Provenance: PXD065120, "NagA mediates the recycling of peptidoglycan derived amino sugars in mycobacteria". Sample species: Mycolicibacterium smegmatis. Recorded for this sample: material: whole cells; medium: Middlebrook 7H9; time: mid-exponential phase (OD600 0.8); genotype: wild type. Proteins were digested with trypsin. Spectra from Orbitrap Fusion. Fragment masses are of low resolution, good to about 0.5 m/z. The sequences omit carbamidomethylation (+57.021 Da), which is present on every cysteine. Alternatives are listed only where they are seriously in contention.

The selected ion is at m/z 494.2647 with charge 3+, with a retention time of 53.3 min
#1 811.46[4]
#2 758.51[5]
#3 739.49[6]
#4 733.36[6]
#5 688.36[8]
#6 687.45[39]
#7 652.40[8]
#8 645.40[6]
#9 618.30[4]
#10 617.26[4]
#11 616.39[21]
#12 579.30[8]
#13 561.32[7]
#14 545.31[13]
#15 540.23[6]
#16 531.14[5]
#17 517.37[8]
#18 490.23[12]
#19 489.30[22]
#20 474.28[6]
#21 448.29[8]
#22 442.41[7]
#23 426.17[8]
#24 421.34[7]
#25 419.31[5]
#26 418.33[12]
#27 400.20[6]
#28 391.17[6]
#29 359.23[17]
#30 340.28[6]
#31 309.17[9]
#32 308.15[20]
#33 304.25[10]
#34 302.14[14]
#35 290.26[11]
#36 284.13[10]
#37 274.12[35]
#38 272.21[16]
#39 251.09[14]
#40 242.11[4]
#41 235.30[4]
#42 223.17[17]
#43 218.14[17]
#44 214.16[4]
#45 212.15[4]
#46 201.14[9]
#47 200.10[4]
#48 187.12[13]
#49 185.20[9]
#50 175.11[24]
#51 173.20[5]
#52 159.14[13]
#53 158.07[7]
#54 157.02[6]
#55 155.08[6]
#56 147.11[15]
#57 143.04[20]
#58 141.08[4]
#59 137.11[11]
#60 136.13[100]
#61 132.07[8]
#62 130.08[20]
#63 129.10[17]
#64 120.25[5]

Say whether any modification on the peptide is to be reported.
Negative.

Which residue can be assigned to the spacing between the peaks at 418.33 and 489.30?
The separation is 70.97, consistent with alanine (A) at residue mass 71.04.

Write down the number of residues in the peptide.
Residue count: 14.

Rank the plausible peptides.
GIHISAYSYASLAK
Assignment confidence: almost certain

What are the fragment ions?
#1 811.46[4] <unassigned>
#2 758.51[5] <unassigned>
#3 739.49[6] <y7>
#4 733.36[6] <unassigned>
#5 688.36[8] <unassigned>
#6 687.45[39] <unassigned>
#7 652.40[8] <y6>
#8 645.40[6] <unassigned>
#9 618.30[4] <unassigned>
#10 617.26[4] <unassigned>
#11 616.39[21] <unassigned>
#12 579.30[8] <b6>
#13 561.32[7] <b6-H2O>
#14 545.31[13] <unassigned>
#15 540.23[6] <unassigned>
#16 531.14[5] <unassigned>
#17 517.37[8] <unassigned>
#18 490.23[12] <unassigned>
#19 489.30[22] <y5>
#20 474.28[6] <unassigned>
#21 448.29[8] <unassigned>
#22 442.41[7] <unassigned>
#23 426.17[8] <unassigned>
#24 421.34[7] <b4>
#25 419.31[5] <unassigned>
#26 418.33[12] <y4>
#27 400.20[6] <unassigned>
#28 391.17[6] <unassigned>
#29 359.23[17] <unassigned>
#30 340.28[6] <unassigned>
#31 309.17[9] <unassigned>
#32 308.15[20] <b3>
#33 304.25[10] <unassigned>
#34 302.14[14] <unassigned>
#35 290.26[11] <unassigned>
#36 284.13[10] <unassigned>
#37 274.12[35] <unassigned>
#38 272.21[16] <unassigned>
#39 251.09[14] <unassigned>
#40 242.11[4] <unassigned>
#41 235.30[4] <unassigned>
#42 223.17[17] <unassigned>
#43 218.14[17] <y2>
#44 214.16[4] <unassigned>
#45 212.15[4] <unassigned>
#46 201.14[9] <y2-NH3>
#47 200.10[4] <y2-H2O>
#48 187.12[13] <unassigned>
#49 185.20[9] <unassigned>
#50 175.11[24] <unassigned>
#51 173.20[5] <unassigned>
#52 159.14[13] <unassigned>
#53 158.07[7] <unassigned>
#54 157.02[6] <unassigned>
#55 155.08[6] <unassigned>
#56 147.11[15] <y1>
#57 143.04[20] <a2>
#58 141.08[4] <unassigned>
#59 137.11[11] <unassigned>
#60 136.13[100] <imm. Y>
#61 132.07[8] <unassigned>
#62 130.08[20] <y1-NH3>
#63 129.10[17] <y1-H2O>
#64 120.25[5] <unassigned>

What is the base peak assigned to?
Ion: imm. Y. m/z: 136.13. Corresponds to the immonium ion of tyrosine.